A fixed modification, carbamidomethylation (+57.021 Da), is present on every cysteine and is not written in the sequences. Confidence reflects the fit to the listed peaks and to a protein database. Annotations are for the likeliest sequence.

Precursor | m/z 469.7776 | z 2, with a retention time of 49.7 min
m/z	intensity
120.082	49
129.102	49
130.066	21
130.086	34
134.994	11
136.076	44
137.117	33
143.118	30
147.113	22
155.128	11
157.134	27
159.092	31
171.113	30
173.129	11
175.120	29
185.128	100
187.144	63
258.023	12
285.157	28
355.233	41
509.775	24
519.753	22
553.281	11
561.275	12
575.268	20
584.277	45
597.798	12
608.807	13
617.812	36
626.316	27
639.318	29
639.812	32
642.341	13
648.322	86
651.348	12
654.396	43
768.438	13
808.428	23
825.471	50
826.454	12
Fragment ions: 143.118: a2, 159.092: imm. W, 171.113: b2, 185.128: y1, 285.157: b3, 355.233: y3, 654.396: y5, 768.438: y6, 808.428: y7-NH3, 825.471: y7
Best match: LGNWLAVR[Label:13C(6)15N(4)], 99%
Mods: a heavy SILAC label on R8 | Molecular formula: C37[13C]6H69N9[15N]4O10 | Mass error: +3.6 ppm | Share of listed intensity explained: 32% | Bond coverage: 5 of 7 | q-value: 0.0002 | Protein: Tight junction protein 2 (TJP2, Q9UDY2) | Protein positions: 642-649 | Observed mass: 937.541 Da

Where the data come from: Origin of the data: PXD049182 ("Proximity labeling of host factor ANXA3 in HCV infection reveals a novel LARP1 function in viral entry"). Sample details: organism: Homo sapiens; hepatitis C virus; strain: Huh7.5; material: cell lysate streptavidin pull-down; extract: biotinylated proteins, streptavidin enrichment, in-gel trypsin digest. The proteins were cleaved with trypsin. Mass spectrometer Q Exactive, fragmentation HCD.